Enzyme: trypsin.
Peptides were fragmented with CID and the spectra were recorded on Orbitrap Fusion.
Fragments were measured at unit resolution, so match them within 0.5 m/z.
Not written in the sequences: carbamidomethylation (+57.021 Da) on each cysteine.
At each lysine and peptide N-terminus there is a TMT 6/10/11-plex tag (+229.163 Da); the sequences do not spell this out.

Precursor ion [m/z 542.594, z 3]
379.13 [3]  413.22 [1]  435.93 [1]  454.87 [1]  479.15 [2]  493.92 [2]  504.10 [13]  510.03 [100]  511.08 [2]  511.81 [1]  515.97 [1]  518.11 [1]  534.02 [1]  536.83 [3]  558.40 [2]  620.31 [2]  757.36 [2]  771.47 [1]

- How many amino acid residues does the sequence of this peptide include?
  13 residues in total.

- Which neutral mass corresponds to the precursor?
  M = (m/z − 1.00728) × 3 = 1624.760 Da.

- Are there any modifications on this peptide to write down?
  Yes, phosphorylation on S3.

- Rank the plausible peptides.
  1. GGS[+79.9663]SASLHNSLMR	85%
2. GGSS[+79.9663]ASLHNSLMR	5%
3. GGSSAS[+79.9663]LHNSLMR	5%

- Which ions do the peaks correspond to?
  b8²⁺ = 504.10, prec-H3PO4³⁺ = 510.03, prec-H2O³⁺ = 536.83, y5 = 620.31, b7-H3PO4 = 771.47

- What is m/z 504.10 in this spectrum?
  m/z 504.10 represents b8²⁺, namely the first 8 residues (GGSSASLH), charge 2+.

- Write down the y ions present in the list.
  y5.

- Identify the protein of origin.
  Sodium/potassium/calcium exchanger 2 (Slc24a2, Q8BUN9), residues 332 to 344.

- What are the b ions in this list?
  b8.